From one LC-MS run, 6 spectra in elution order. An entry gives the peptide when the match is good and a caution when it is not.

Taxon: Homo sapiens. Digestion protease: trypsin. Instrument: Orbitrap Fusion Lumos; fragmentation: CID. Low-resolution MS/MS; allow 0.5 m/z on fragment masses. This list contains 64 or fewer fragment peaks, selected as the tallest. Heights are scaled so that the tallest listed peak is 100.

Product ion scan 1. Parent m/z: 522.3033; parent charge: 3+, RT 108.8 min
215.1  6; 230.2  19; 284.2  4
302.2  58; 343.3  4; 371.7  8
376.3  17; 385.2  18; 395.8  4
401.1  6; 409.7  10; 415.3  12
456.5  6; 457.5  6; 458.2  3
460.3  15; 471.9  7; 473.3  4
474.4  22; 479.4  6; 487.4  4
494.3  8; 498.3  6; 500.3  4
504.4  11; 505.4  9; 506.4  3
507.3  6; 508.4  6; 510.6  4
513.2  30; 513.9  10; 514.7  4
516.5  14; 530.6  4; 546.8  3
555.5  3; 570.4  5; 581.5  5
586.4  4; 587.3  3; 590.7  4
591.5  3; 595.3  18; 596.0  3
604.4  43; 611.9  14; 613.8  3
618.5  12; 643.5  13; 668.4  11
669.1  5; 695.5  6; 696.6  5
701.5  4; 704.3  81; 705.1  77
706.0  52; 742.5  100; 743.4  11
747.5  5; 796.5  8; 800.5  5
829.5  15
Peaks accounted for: 376.3 = y(1) +K(tmt), 618.5 = y(3) +IE, 385.2 = y(4)++ +E(na), 498.3 = y(6)++ +PE, 555.5 = y(7)++ +N, 611.9 = y(8)++ +L, 343.3 = b(1) +(tmt)-I, 456.5 = b(2) +L, 570.4 = b(3) +N, 796.5 = b(5) +PE, 474.4 = b(6)++ +E(na), 595.3 = b(8)++ +IE, 516.5 = precursor-H2O+++
Proposed sequence: (tmt)-ILNPEEIEK(tmt) with a sodium ion in place of a proton (+21.982 Da) (unlocalised) (0.40); else something else (0.60)

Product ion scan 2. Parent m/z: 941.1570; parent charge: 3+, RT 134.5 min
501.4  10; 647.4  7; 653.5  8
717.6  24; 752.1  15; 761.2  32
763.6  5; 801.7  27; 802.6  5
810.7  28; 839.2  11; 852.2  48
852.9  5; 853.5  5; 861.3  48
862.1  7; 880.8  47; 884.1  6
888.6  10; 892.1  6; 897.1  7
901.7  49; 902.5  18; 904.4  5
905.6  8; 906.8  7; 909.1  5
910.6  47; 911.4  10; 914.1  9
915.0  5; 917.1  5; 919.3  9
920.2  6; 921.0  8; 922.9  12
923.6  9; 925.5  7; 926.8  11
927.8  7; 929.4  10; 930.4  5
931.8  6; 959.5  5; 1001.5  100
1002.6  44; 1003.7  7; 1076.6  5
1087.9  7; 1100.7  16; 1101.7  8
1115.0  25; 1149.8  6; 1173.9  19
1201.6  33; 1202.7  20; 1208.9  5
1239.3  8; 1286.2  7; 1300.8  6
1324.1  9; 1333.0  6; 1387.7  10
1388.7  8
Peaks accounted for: 647.4 = y(5), 904.4 = y(7) +QE, 1001.5 = y(8) +P, 1100.7 = y(9) +V, 1201.6 = y(10) +T, 1300.8 = y(11) +V, 1387.7 = y(12) +S, 501.4 = b(2) +(tmt)-DR, 1076.6 = b(6), 653.5 = b(8)++ +TQ, 717.6 = b(9)++ +Q, 761.2 = b(10)++ +S, 810.7 = b(11)++ +V, 861.3 = b(12)++ +T, 910.6 = b(13)++ +V, 1208.9 = b(18)++, 1324.1 = b(20)++ +MV, 752.1 = b(10)-H2O++, 801.7 = b(11)-H2O++, 852.2 = b(12)-H2O++, 901.7 = b(13)-H2O++, 1002.6 = y(8) M+1, 1101.7 = y(9) M+1, 1202.7 = y(10) M+1, 1388.7 = y(12) M+1
Proposed sequence: (tmt)-DRLEFWTQQSVTVPQELEMVR picked at isotope +1 (0.98)
Formula: C122[13C]4H199N32[15N]O38S | Monoisotopic mass: 2819.4479 Da | Protein: Nesprin-1 (SYNE1, Q8NF91)

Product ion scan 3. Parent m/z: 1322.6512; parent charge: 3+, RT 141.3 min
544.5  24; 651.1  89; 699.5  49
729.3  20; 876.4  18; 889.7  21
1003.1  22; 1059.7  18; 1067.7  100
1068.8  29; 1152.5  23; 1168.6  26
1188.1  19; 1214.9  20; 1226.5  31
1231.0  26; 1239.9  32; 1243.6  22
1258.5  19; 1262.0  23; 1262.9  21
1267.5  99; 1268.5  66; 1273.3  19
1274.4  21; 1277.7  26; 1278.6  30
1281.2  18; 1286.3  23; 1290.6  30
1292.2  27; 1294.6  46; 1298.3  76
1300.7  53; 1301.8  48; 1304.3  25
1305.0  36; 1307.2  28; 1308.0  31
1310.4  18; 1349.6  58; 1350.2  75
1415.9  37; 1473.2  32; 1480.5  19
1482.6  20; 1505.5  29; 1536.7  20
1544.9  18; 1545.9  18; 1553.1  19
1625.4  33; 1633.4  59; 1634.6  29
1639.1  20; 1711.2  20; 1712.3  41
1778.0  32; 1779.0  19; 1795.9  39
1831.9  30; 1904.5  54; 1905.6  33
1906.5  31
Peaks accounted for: 699.5 = y(4), 1300.7 = y(9), 651.1 = y(9)++, 1415.9 = y(10) +D, 1778.0 = y(13) +SFQ, 889.7 = y(13)++, 1003.1 = y(15)++ +NL, 1067.7 = y(16)++ +E, 1349.6 = y(21)++, 1711.2 = y(28)++, 729.3 = b(6), 876.4 = b(7) +F, 1152.5 = b(9) +FE, 1267.5 = b(10) +D, 1831.9 = b(15), 1536.7 = b(13)-NH3, 1268.5 = b(10) M+1, 1301.8 = y(9) M+1, 1779.0 = y(13) M+1
Proposed sequence: (tmt)-GQEAGGFFEDASQYDENLSFQDMNLSRPLLK(tmt) picked at isotope +1 (0.85); else something else (0.15)
Formula: C169[13C]8H268N42[15N]2O57S | Monoisotopic mass: 3963.9355 Da | Protein: Probable ATP-dependent RNA helicase DDX27 (DDX27, Q96GQ7)

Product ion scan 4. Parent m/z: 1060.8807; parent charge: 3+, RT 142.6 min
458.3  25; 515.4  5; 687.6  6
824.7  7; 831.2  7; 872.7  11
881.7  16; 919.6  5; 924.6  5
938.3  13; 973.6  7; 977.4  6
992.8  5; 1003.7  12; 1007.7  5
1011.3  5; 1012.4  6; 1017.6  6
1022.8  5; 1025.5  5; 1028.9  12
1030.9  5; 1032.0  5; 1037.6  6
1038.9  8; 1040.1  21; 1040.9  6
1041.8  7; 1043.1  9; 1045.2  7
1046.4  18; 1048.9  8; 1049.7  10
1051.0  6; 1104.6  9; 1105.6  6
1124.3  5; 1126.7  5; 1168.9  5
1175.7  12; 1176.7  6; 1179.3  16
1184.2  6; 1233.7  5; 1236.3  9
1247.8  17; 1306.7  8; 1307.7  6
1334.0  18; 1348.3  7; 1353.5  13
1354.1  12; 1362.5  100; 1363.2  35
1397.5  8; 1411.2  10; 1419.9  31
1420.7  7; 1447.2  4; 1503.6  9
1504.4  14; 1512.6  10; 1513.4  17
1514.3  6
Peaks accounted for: no ion series assigned
Proposed sequence: none found

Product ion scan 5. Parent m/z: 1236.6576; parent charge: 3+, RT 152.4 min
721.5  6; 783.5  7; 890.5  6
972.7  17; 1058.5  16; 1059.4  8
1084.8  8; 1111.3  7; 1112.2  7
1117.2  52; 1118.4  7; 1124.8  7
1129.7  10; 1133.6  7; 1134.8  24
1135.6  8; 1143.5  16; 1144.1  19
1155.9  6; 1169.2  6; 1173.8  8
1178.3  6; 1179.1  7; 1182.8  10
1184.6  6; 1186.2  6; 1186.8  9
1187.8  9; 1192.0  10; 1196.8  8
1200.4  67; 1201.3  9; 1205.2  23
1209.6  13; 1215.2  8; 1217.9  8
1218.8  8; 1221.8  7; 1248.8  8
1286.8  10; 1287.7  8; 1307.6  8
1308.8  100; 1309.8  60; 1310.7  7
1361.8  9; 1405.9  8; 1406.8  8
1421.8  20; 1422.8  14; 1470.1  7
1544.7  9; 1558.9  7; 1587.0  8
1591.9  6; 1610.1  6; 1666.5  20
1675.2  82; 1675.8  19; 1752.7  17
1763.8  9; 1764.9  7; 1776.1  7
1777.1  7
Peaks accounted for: 783.5 = y(4), 1124.8 = y(7) +EVL, 1308.8 = y(9) +PS, 1421.8 = y(10) +L, 1558.9 = y(11) +H, 972.7 = y(15)++, 1058.5 = y(17)++ +GD, 1173.8 = y(19)++ +TE, 1084.8 = y(28)+++, 1675.2 = y(29)++ +P, 1117.2 = y(29)+++, 721.5 = b(5), 1133.6 = b(9), 1361.8 = b(11) +DL, 1591.9 = b(13) +TE, 1763.8 = b(15) +GD, 1143.5 = b(20)++, 1200.4 = b(21)++ +L, 1544.7 = b(27)++, 1666.5 = b(29)++ +ML, 1134.8 = b(20)-H2O++, 1248.8 = b(22)++ or b(10), 1309.8 = y(9) M+1, 1422.8 = y(10) M+1, 1764.9 = b(15) M+1
Proposed sequence: (tmt)-EPPPAVLEADLTEGDLANSHLPSEVLYMLK(tmt) picked at isotope +1 (0.98)
Formula: C161[13C]8H270N36[15N]2O52S | Monoisotopic mass: 3705.9581 Da | Protein: Patatin-like phospholipase domain-containing protein 6 (PNPLA6, Q8IY17)

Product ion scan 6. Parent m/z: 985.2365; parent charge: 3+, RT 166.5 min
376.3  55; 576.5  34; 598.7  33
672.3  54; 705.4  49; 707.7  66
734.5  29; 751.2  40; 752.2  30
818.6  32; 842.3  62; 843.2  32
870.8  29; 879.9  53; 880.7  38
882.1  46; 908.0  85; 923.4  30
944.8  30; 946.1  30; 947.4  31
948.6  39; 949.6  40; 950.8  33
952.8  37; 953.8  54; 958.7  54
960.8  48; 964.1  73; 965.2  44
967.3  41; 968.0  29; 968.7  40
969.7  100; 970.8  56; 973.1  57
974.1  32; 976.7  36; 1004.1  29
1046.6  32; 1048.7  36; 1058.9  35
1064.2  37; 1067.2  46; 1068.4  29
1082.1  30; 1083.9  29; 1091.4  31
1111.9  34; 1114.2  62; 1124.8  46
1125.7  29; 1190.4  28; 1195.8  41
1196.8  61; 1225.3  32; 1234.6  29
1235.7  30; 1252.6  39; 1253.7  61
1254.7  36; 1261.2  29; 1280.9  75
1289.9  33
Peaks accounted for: 376.3 = y(1) +K(tmt), 576.5 = y(3) +AE, 705.4 = y(4) +E, 818.6 = y(5) +I, 947.4 = y(6) +E, 1048.7 = y(7) +T, 1252.6 = y(9) +GF, 969.7 = b(7), 707.7 = b(11)++, 751.2 = b(12)++ +S, 1124.8 = b(19)++, 1234.6 = y(9)-H2O, 1235.7 = y(9)-NH3, 879.9 = b(15)++ or y(14)++, 1195.8 = y(8) or b(9), 970.8 = b(7) M+1
Proposed sequence: (tmt)-LISLVDVLIFASSLGFTEIEAEK(tmt) picked at isotope +1 (0.99)
Formula: C132[13C]8H228N26[15N]2O40 | Monoisotopic mass: 2951.6877 Da | Protein: Lipopolysaccharide-responsive and beige-like anchor protein (LRBA, P50851)